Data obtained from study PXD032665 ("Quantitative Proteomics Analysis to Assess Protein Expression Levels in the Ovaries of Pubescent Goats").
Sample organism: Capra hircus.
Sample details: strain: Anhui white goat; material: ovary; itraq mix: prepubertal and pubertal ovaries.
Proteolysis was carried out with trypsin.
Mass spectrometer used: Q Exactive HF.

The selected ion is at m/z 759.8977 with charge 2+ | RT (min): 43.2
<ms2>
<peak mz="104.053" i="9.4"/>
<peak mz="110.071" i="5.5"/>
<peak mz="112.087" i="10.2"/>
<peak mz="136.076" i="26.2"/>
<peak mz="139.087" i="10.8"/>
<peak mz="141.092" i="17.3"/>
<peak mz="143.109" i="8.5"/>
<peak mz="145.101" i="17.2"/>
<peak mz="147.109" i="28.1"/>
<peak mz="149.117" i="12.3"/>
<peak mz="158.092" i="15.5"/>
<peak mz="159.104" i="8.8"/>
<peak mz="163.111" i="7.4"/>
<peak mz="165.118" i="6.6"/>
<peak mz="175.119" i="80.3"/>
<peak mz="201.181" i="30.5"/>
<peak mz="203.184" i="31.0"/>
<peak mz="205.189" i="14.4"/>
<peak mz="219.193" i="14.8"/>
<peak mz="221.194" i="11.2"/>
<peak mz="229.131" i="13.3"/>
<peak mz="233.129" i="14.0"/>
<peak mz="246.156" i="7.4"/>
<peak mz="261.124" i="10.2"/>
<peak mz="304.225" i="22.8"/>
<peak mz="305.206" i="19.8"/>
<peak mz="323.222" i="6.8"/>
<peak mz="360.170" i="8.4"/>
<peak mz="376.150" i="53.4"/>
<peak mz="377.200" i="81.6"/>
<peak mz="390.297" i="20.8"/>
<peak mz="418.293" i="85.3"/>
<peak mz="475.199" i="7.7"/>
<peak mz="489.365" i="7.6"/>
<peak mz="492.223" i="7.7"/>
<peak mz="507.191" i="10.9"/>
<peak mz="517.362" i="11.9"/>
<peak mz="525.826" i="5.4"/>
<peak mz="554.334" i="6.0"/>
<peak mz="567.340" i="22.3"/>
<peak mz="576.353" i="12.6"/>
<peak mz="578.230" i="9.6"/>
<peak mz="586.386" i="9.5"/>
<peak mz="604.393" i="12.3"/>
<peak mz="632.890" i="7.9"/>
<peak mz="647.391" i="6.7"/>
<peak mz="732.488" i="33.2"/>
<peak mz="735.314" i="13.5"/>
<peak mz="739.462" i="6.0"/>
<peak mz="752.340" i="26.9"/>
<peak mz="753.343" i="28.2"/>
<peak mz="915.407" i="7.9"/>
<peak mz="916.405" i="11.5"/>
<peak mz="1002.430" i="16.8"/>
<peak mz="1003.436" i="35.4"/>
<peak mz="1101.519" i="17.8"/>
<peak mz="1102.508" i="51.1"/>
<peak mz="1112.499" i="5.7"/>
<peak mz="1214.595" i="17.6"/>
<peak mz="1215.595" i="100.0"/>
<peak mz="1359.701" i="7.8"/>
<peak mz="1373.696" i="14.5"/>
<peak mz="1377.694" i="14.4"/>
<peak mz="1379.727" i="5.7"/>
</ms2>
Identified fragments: 175.119 = y1, 246.156 = y2, 377.200 = y3, 492.223 = y4, 752.340 = y6, 915.407 = y7, 1002.430 = y8, 1101.519 = y9, 418.293 = b1, 517.362 = b2, 604.393 = b3, 158.092 = y1-17, 229.131 = y2-17, 360.170 = y3-17, 475.199 = y4-17, 735.314 = y6-17, 586.386 = b3-18, 390.297 = a1, 489.365 = a2, 376.150 = int. PYD, 507.191 = int. PYDM, 578.230 = int. PYDMA, 104.053 = imm M, 112.087 = imm R-17, 136.076 = imm Y
Candidates:
* (+304.21)-LVSYPYDMAR (prob. 99%)
PTMs: an iTRAQ 8-plex tag on the N-terminus | Chemical formula: C62[13C]7H107N16[15N]O19S | Cleavages seen: 8 of 9 | Observed mass: 1517.781 Da | Residues the ladder does not order: P5-Y6